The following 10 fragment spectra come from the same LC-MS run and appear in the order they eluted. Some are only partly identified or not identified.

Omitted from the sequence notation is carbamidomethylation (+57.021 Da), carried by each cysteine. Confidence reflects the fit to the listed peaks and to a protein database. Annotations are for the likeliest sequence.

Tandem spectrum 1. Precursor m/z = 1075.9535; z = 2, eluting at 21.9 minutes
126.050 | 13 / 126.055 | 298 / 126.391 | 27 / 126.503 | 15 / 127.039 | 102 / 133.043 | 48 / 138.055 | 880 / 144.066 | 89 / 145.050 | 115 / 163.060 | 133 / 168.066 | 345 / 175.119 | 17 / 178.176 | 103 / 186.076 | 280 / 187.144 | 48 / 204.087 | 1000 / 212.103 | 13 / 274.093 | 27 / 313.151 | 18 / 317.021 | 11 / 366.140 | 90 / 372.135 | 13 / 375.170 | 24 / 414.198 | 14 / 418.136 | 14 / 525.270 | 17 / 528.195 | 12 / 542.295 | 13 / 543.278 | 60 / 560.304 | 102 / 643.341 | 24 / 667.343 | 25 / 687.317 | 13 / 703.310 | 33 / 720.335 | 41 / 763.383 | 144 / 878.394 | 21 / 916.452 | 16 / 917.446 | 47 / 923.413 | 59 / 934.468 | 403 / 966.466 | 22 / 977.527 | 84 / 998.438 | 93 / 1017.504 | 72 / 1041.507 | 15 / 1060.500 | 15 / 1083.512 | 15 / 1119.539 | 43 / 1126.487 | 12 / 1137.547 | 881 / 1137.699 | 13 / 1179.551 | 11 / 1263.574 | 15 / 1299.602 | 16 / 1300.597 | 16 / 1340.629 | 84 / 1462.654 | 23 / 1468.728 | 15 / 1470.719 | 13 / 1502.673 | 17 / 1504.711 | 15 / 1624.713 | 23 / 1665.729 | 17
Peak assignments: {"560.304": "y5", "720.335": "y6 +C", "375.170": "b3 +TLC", "687.317": "b6 +PNT", "542.295": "y5-H2O", "543.278": "y5-NH3", "703.310": "y6-NH3", "187.144": "a2", "138.055": "oxonium HexNAc fragment", "144.066": "oxonium HexNAc fragment", "168.066": "oxonium HexNAc-2H2O", "186.076": "oxonium HexNAc-H2O", "204.087": "oxonium HexNAc", "366.140": "oxonium HexHexNAc", "528.195": "oxonium Hex2HexNAc", "934.468": "Y0", "1137.547": "Y1", "1340.629": "Y2", "1502.673": "Y3", "212.103": "int PN", "313.151": "int PNT", "372.135": "int CPN", "414.198": "int PNTT", "133.043": "imm. C(cam)"}
Peptide: TLCPN(+1216.42)TTK
Confidence: fairly high
Monoisotopic mass: 2149.8818 Da

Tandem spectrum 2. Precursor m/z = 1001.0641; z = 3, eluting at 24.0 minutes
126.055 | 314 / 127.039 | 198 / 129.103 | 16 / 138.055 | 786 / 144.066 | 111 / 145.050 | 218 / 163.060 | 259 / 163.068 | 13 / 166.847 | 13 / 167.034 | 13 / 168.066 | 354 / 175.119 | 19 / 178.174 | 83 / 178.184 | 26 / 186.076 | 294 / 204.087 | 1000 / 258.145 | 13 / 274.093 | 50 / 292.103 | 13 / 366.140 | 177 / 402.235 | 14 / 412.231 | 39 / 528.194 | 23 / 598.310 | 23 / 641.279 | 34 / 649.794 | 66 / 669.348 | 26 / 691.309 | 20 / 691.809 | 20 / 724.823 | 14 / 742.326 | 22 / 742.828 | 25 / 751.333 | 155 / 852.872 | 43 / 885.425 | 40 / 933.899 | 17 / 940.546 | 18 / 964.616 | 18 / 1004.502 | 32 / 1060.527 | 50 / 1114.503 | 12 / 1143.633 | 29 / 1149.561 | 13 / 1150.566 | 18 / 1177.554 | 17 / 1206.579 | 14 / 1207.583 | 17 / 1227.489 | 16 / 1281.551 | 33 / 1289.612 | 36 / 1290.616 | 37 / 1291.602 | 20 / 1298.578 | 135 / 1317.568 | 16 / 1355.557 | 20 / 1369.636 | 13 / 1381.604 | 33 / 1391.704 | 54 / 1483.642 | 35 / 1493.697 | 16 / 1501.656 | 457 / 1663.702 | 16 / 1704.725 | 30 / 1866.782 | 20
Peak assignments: {"412.231": "y3 +HQK", "598.310": "y4 +W", "669.348": "y5 +A", "885.425": "y7 +SE", "1114.503": "y9 +ND", "129.103": "y1-H2O", "258.145": "y2-NH3", "138.055": "oxonium HexNAc fragment", "144.066": "oxonium HexNAc fragment", "168.066": "oxonium HexNAc-2H2O", "186.076": "oxonium HexNAc-H2O", "204.087": "oxonium HexNAc", "366.140": "oxonium HexHexNAc", "528.194": "oxonium Hex2HexNAc", "649.794": "Y0(2+)", "751.333": "Y1(2+)", "852.872": "Y2(2+)", "933.899": "Y3(2+)", "1298.578": "Y0", "1501.656": "Y1", "1704.725": "Y2", "1866.782": "Y3"}
Peptide: SPNDSEAWHQK carrying about 1703 Da of N-glycan of unsettled composition
Confidence: fairly high

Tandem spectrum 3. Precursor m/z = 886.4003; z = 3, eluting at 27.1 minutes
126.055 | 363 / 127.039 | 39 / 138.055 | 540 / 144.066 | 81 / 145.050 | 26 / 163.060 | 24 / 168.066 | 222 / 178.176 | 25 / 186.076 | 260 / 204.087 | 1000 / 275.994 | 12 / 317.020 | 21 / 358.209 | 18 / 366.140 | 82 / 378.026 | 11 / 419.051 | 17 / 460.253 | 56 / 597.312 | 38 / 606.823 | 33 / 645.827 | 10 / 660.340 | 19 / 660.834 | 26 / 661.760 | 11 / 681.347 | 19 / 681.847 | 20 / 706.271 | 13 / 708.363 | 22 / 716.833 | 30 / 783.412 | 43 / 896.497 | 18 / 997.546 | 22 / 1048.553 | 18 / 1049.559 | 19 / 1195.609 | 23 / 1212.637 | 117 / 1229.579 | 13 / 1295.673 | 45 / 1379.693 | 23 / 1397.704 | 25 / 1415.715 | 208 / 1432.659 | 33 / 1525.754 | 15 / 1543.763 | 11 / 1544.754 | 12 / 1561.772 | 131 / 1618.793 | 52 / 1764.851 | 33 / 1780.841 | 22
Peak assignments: {"460.253": "y4", "597.312": "y5 +H", "783.412": "y7 +SV", "896.497": "y8 +I", "997.546": "y9 +T", "138.055": "oxonium HexNAc fragment", "144.066": "oxonium HexNAc fragment", "168.066": "oxonium HexNAc-2H2O", "186.076": "oxonium HexNAc-H2O", "204.087": "oxonium HexNAc", "366.140": "oxonium HexHexNAc", "606.823": "Y0(2+)", "708.363": "Y1(2+)", "1212.637": "Y0", "1415.715": "Y1", "1561.772": "Y1+Fuc", "1618.793": "Y2", "1764.851": "Y2+Fuc", "1780.841": "Y3"}
Peptide: NTTISVHPSTR with an N-glycan of about 1445 Da, composition not settled
Confidence: fairly high

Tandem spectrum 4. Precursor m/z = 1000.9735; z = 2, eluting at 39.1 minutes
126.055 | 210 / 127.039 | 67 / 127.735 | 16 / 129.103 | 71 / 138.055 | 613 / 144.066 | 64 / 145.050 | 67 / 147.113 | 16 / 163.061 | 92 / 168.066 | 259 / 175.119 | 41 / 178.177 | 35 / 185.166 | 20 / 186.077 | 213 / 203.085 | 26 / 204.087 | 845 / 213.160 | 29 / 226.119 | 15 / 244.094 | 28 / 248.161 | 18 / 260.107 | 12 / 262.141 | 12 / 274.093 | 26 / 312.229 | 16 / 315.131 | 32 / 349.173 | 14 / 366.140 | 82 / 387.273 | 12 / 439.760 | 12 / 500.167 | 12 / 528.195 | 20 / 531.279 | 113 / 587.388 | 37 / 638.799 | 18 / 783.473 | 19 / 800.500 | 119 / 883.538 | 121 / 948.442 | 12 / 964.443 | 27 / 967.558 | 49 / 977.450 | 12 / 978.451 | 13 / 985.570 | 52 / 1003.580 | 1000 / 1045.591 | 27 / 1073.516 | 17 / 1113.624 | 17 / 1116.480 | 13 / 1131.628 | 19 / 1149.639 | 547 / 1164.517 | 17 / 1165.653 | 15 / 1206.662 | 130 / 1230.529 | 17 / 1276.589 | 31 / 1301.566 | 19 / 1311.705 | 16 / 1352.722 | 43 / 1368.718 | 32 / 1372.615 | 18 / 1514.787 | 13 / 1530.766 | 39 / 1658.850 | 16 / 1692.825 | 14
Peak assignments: {"175.119": "y1 +R", "387.273": "y3 +VL", "587.388": "y5 +TV", "138.055": "oxonium HexNAc fragment", "144.066": "oxonium HexNAc fragment", "168.066": "oxonium HexNAc-2H2O", "186.077": "oxonium HexNAc-H2O", "204.087": "oxonium HexNAc", "366.140": "oxonium HexHexNAc", "528.195": "oxonium Hex2HexNAc", "800.500": "Y0", "1003.580": "Y1", "1149.639": "Y1+Fuc", "1206.662": "Y2", "1352.722": "Y2+Fuc", "1368.718": "Y3", "1530.766": "Y4", "1692.825": "Y5", "185.166": "int VL-CO", "213.160": "int VL", "312.229": "int VVL"}
Peptide: N(+1200.43)VTVVLR
Confidence: fairly high
Monoisotopic mass: 1999.9195 Da
Taxon: Mus musculus

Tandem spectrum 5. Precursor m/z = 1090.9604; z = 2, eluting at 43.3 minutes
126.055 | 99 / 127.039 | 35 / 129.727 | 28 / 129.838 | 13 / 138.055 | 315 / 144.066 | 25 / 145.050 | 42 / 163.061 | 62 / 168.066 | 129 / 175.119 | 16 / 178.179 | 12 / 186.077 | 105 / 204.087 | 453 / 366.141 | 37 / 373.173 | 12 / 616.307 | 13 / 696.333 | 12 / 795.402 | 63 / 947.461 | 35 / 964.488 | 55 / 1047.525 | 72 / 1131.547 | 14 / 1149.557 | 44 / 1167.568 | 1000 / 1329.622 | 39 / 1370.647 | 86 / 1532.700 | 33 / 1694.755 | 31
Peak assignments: {"175.119": "y1 +R", "373.173": "b4", "138.055": "oxonium HexNAc fragment", "144.066": "oxonium HexNAc fragment", "168.066": "oxonium HexNAc-2H2O", "186.077": "oxonium HexNAc-H2O", "204.087": "oxonium HexNAc", "366.141": "oxonium HexHexNAc", "964.488": "Y0", "1167.568": "Y1", "1370.647": "Y2", "1532.700": "Y3", "1694.755": "Y4"}
Peptide: ASVDVFGN(+1216.42)R
Confidence: fairly high
Monoisotopic mass: 2179.9003 Da

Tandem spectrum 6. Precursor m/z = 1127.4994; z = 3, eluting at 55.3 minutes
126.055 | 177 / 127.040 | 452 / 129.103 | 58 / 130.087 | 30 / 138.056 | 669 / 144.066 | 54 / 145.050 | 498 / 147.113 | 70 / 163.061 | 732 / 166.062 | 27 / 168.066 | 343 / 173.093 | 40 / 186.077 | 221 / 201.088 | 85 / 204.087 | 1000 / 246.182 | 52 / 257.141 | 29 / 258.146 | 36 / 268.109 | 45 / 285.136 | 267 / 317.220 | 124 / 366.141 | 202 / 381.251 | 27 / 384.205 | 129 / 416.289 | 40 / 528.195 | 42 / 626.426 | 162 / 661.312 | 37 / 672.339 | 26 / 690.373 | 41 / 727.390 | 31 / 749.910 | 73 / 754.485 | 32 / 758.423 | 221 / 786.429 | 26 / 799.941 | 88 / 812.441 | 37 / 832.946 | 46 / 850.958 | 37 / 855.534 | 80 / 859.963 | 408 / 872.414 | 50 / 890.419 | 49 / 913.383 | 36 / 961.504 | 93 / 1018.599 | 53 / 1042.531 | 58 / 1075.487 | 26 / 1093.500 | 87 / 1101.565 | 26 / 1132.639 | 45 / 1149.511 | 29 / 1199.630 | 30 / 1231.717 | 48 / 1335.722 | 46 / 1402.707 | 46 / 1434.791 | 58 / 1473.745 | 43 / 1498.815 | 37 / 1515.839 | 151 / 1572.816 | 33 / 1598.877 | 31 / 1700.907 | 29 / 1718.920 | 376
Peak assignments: {"147.113": "y1 +K", "246.182": "y2 +V", "317.220": "y3 +A", "416.289": "y4 +V", "626.426": "y6 +PL", "754.485": "y7 +Q", "855.534": "y8 +T", "1018.599": "y9 +Y", "1132.639": "y10 +N", "1231.717": "y11 +V", "285.136": "b2 +FH", "384.205": "b3 +V", "661.312": "b5 +NY", "890.419": "b7 +TQ", "1199.630": "b10 +PLV", "129.103": "y1-H2O", "130.087": "y1-NH3", "872.414": "b7-H2O", "257.141": "a2", "138.056": "oxonium HexNAc fragment", "144.066": "oxonium HexNAc fragment", "168.066": "oxonium HexNAc-2H2O", "186.077": "oxonium HexNAc-H2O", "204.087": "oxonium HexNAc", "366.141": "oxonium HexHexNAc", "528.195": "oxonium Hex2HexNAc", "758.423": "Y0(2+)", "859.963": "Y1(2+)", "961.504": "Y2(2+)", "1042.531": "Y3(2+)", "1515.839": "Y0", "1718.920": "Y1", "381.251": "int PLVA"}
Peptide: FHVN(+1864.63)YTQPLVAVK
Confidence: fairly high
Monoisotopic mass: 3379.4587 Da

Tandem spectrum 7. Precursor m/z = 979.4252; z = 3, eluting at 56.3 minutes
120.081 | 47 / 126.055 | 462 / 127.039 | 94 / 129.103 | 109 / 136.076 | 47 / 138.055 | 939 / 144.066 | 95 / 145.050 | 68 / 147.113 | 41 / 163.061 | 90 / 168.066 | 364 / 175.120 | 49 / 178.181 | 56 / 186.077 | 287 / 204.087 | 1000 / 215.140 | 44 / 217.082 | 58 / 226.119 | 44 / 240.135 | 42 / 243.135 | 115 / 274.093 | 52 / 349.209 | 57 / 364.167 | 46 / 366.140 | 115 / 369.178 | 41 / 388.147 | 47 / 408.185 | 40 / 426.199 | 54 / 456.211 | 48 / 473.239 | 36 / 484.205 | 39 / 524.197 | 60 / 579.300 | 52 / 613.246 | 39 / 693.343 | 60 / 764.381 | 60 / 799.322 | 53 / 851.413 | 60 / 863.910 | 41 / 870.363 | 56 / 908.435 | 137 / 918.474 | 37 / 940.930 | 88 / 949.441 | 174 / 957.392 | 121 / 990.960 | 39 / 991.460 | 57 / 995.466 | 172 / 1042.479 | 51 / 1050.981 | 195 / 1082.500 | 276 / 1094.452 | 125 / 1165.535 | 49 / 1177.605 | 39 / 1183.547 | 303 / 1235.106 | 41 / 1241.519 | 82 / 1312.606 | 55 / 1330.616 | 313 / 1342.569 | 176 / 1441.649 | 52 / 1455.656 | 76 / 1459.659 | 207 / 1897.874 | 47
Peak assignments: {"147.113": "y1 +K", "364.167": "y3 +CG", "524.197": "y4 +C", "799.322": "y6 +FQ", "870.363": "y7 +A", "957.392": "y8 +S", "1094.452": "y9 +H", "1241.519": "y10 +F", "1342.569": "y11 +T", "1455.656": "y12 +I", "863.910": "y15(2+) +GTL", "129.103": "y1-H2O", "426.199": "b5-NH3", "138.055": "oxonium HexNAc fragment", "144.066": "oxonium HexNAc fragment", "168.066": "oxonium HexNAc-2H2O", "186.077": "oxonium HexNAc-H2O", "204.087": "oxonium HexNAc", "366.140": "oxonium HexHexNAc", "949.441": "Y0(2+)", "1050.981": "Y1(2+)", "1897.874": "Y0", "215.140": "int TL", "120.081": "imm. F"}
Peptide: GNGTLITFHSAFQCCGK, glycosylated (about 1038 Da of glycan, composition uncertain)
Confidence: fairly high

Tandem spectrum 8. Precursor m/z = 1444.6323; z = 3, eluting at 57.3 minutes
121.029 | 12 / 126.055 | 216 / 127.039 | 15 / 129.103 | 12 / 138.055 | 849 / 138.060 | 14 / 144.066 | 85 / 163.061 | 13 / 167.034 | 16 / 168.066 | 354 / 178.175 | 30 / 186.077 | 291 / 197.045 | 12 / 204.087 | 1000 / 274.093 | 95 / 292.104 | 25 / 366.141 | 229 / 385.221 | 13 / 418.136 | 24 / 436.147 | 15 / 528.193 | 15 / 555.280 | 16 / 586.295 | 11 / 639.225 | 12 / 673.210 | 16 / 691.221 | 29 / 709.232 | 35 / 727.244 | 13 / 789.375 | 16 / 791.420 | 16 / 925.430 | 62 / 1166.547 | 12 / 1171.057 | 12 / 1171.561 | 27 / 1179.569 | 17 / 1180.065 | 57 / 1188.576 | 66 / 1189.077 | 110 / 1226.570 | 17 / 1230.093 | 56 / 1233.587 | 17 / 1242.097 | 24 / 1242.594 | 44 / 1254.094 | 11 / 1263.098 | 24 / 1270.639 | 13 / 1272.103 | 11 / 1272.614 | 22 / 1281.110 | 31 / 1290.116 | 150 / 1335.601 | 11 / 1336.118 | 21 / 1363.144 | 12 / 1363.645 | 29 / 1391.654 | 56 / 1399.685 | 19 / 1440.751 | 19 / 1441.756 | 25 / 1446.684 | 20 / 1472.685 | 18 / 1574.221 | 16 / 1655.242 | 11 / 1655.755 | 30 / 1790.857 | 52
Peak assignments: {"385.221": "y3 +HTK", "586.295": "y5 +SN", "555.280": "b4", "925.430": "b8", "1171.561": "b10 +FV", "1270.639": "b11 +V", "1399.685": "b12 +E", "1790.857": "b15 +YID", "129.103": "y1-H2O", "138.055": "oxonium HexNAc fragment", "144.066": "oxonium HexNAc fragment", "168.066": "oxonium HexNAc-2H2O", "186.077": "oxonium HexNAc-H2O", "204.087": "oxonium HexNAc", "366.141": "oxonium HexHexNAc", "528.193": "oxonium Hex2HexNAc", "1290.116": "Y1(2+)", "1363.144": "Y1+Fuc(2+)", "1391.654": "Y2(2+)", "1472.685": "Y3(2+)", "1363.645": "Y1+Fuc(2+) M+1"}
Peptide: HNFRPGTDFVVEYIDSNHTK, glycosylated (about 1956 Da of glycan, composition uncertain)
Confidence: fairly high

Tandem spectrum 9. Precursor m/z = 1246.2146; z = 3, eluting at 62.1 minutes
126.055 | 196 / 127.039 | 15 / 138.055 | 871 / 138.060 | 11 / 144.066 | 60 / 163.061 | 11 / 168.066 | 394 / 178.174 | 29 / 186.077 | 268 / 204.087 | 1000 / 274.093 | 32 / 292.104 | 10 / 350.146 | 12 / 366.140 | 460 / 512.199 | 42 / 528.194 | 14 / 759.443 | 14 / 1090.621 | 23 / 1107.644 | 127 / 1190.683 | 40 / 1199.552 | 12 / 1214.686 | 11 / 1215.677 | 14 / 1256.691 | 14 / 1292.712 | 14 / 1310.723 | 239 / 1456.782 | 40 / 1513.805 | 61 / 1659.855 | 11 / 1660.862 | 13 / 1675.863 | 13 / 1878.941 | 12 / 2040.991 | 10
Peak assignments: none
Peptide: not identified

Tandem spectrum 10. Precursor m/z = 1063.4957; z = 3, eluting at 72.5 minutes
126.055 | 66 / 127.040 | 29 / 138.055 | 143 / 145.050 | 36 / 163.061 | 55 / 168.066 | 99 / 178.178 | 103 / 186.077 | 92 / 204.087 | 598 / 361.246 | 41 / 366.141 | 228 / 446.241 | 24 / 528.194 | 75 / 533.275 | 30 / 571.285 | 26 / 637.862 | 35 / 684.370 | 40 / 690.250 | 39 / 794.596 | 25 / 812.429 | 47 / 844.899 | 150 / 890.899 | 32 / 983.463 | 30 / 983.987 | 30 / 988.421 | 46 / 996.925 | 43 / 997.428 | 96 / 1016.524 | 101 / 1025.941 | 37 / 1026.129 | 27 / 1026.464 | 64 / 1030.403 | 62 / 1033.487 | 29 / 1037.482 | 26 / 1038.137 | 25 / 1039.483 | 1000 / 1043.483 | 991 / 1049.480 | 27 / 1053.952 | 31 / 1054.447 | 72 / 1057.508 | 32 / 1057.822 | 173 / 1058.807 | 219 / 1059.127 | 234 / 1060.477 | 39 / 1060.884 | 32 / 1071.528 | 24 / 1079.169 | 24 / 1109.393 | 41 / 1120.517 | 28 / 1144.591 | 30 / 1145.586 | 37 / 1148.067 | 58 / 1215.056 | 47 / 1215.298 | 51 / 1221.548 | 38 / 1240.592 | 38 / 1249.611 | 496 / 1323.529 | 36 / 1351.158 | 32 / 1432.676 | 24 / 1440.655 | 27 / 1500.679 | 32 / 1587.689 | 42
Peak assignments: none
Peptide: no confident match

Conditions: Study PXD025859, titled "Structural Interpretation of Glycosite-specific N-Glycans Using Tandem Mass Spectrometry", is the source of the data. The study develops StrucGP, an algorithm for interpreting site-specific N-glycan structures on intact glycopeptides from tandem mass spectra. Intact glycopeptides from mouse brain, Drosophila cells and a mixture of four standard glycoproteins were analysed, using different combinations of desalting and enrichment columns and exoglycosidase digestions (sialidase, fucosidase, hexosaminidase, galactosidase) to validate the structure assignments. Conditions of this sample: organism: Mus musculus; material: brain; treatment: untreated; extract: MAX glycopeptide enrichment. Digested with trypsin. Recorded with HCD fragmentation (instrument: Orbitrap Fusion Lumos).